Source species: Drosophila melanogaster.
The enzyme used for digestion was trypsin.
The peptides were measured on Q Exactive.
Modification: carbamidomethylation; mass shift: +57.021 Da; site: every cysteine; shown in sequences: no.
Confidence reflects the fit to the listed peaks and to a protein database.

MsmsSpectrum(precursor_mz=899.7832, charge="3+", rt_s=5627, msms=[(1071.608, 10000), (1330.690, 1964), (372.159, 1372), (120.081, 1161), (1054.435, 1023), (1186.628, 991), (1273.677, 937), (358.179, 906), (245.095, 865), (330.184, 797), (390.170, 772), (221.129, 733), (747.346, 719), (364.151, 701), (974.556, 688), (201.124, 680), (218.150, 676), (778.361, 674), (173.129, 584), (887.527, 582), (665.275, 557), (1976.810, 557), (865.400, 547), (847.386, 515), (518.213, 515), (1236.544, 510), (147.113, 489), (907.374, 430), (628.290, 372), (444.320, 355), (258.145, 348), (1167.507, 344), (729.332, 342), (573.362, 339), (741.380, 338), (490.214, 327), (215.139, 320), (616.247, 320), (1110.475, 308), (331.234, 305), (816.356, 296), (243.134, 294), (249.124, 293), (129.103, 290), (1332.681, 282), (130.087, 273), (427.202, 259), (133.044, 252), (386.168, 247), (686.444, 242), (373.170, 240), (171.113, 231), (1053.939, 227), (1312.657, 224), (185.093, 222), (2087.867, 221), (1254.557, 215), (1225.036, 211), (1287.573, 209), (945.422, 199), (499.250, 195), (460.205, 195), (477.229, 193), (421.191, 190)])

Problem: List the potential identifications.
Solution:
1. ELM(+15.99)PM(+15.99)ICFLSLGSDPSSNIELLAK (0.90)

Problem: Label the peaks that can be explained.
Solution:
1071.608 y10
1330.690 y13
372.159 b3-H2O
120.081 F immonium
1054.435 b8
1186.628 y11
1273.677 y12
358.179 internal LM(+15.99)P
245.095 internal M(+15.99)P
390.170 b3
747.346 b6
974.556 y9
201.124 y2-NH3
218.150 y2
778.361 internal PM(+15.99)ICFL
887.527 y8
665.275 internal PM(+15.99)ICF
518.213 internal PM(+15.99)IC
1236.544 b10-H2O
147.113 y1
907.374 b7
444.320 y4
258.145 internal SLG
729.332 b6-H2O
573.362 y5
215.139 a2
616.247 b5-H2O
331.234 y3
243.134 b2
129.103 y1-H2O
130.087 y1-NH3
133.044 C(cam) immonium
386.168 internal PSSN
686.444 y6
373.170 internal LGSD
171.113 internal LG
185.093 internal PS
1254.557 b10
499.250 internal PSSNI
421.191 internal ICF

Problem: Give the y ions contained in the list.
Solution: y1, y2, y3, y4, y5, y6, y8, y9, y10, y11, y12 and y13.

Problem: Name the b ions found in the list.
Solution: b2, b3, b6, b7, b8 and b10.